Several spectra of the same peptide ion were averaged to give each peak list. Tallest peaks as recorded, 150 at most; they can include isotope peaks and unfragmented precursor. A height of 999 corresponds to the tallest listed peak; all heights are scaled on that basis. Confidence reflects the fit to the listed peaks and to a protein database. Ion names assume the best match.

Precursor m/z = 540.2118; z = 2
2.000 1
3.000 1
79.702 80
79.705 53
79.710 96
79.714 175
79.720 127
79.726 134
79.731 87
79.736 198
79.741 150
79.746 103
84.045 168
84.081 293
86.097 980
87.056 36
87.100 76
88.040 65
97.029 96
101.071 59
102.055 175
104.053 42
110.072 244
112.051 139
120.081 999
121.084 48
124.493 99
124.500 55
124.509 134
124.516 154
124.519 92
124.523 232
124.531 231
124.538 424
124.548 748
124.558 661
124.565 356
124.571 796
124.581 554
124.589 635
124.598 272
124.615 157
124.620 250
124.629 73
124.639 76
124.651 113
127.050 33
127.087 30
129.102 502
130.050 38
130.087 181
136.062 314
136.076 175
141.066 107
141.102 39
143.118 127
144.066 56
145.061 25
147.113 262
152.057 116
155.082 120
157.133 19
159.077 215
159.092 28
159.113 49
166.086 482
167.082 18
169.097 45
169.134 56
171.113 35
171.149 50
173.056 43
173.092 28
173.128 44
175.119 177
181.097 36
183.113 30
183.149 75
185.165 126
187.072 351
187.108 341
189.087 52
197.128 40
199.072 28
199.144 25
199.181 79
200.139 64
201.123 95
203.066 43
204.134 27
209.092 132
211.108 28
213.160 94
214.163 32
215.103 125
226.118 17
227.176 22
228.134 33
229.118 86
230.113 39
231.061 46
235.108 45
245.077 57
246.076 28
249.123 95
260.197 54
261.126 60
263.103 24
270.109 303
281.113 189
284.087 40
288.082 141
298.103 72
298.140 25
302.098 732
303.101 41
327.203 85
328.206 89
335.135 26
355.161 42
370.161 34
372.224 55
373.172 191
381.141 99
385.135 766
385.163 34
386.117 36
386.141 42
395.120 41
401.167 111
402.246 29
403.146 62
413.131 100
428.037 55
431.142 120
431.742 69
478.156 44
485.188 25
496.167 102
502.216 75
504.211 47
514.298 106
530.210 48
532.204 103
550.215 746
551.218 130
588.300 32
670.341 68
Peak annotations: 84.045 [imm(E-H2O)], 88.040 [imm(D)], 102.055 [imm(E)], 120.081 [imm(F)], 121.084 [imm(F) isotope], 159.077 [a2], 166.086 [y1], 187.072 [b2], 263.103 [y2-H2O], 281.113 [y2], 284.087 [b3-H2O], 302.098 [b3], 303.101 [b3 isotope], 373.172 [a4], 401.167 [b4], 502.216 [a5], 530.210 [b5], 532.204 [y5-H2O], 550.215 [y5], 551.218 [y5 isotope]
Ranked matches:
  GEDVEPGDDF (confidence 0.99)
Share of listed intensity explained: 23%; Source protein: Coupling protein TraD (traD, P09130); Location: 708-717; Stretches of unproven order: G1-E2, P6-D8

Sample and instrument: The sample derives from Escherichia coli. Fragmentation technique: HCD.